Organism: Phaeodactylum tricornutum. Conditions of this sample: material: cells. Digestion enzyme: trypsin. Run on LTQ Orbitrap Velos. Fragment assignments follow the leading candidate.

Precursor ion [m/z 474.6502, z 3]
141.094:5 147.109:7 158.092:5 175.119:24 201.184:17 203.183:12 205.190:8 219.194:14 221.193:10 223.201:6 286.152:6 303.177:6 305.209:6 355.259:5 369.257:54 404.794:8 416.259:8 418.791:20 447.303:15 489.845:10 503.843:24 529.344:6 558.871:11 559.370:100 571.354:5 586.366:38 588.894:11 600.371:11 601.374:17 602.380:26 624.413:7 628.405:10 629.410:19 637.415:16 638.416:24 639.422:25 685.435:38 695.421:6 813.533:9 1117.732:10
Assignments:
| m/z | ion |
|---|---|
| 158.09 | y1-NH3 |
| 175.12 | y1 |
| 286.15 | y3-NH3 |
| 303.18 | y3 |
| 305.21 | tag ion |
| 369.26 | b1++ |
| 416.26 | y4 |
| 418.79 | b2++ |
| 447.30 | b3++ |
| 503.84 | b4++ |
| 529.34 | y5 |
| 586.37 | y6 |
| 588.89 | b6++ |
| 624.41 | b7++ |
| 685.44 | y7 |
Call: [iTRAQ8plex]-K[iTRAQ8plex]VGLIGAR
P(correct): 0.99
Other possibilities: none close
Formula: C50[13C]14H116N18[15N]2O15; Precursor error: -3.6 ppm; Explained intensity: 41%; Backbone bonds with an ion: 7 of 7; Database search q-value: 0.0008; Source protein: 60S ribosomal protein L8 (PTTT1_LOCUS7106, A0A8J9X1P9); Location: 228-235; Species: Phaeodactylum tricornutum